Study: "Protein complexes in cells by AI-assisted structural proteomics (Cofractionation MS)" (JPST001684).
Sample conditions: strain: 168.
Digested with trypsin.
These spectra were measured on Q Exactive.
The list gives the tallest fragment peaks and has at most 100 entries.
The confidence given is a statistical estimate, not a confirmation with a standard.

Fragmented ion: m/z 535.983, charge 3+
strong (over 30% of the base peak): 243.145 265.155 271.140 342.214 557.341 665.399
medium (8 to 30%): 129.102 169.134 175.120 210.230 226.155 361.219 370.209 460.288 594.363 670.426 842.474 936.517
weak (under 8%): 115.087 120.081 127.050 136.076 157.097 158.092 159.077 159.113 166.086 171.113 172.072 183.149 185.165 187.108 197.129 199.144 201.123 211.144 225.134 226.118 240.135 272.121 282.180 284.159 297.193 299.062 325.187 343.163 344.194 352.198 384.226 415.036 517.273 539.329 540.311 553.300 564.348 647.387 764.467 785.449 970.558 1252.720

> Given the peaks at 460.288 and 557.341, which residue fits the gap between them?
The separation is 97.053, consistent with proline (P) at residue mass 97.053.

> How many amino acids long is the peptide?
Its length is 16 residues.

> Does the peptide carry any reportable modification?
The answer is no.

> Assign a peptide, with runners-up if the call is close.
TGPKPIAVGDLPVSVR, confident

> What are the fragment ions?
[(557.34, "y(5)"), (665.40, "b(7)"), (936.52, "b(10)"), (842.47, "y(8)"), (129.10, "int VG-CO"), (361.22, "y(3)"), (460.29, "y(4)"), (226.16, "int PK"), (175.12, "y(1)"), (670.43, "y(6)"), (594.36, "b(6)"), (169.13, "int PV-CO"), (764.47, "b(8)"), (785.45, "y(7)"), (197.13, "int PV"), (282.18, "int PIA"), (540.31, "y(5)-NH3"), (384.23, "b(4)"), (157.10, "int VG"), (183.15, "int PI-CO"), (344.19, "y(3)-NH3"), (211.14, "int PI"), (284.16, "int PVS"), (171.11, "int AV"), (647.39, "b(7)-H2O"), (553.30, "int PIAVGD"), (187.11, "int VS"), (159.11, "int VS-CO"), (158.09, "y(1)-NH3"), (159.08, "b(2)"), (343.16, "int AVGD"), (539.33, "y(5)-H2O")]

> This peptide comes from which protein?
Probable 6-phospho-beta-glucosidase (licH, P46320), residues 362 to 377.

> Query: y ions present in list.
y1, y3, y4, y5, y6, y7 and y8.

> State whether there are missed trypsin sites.
It has none.

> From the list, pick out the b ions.
b2, b4, b6, b7, b8 and b10.